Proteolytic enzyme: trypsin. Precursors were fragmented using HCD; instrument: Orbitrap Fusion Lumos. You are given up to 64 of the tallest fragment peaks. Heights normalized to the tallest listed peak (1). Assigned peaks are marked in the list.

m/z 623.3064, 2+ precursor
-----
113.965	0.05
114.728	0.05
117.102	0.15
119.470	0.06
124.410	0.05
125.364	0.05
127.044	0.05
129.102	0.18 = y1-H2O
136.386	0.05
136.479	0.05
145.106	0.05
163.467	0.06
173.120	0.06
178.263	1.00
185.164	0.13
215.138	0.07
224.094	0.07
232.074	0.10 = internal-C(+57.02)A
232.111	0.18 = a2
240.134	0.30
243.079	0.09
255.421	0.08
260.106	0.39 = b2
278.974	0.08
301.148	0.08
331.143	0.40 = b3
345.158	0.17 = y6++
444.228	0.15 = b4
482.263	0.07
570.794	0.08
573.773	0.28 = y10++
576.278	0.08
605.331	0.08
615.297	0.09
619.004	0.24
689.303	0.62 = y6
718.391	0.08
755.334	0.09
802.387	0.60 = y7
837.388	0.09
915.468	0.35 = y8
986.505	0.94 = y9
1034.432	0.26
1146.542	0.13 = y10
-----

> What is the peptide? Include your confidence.
VC(+57.02)ALLSC(+57.02)ASHK (confidence 0.99)

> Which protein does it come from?
aldose reductase (A0A096N0G7, Papio anubis), residues 460 to 470 (other genes whose proteins hold it: 2).

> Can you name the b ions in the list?
b2, b3 and b4.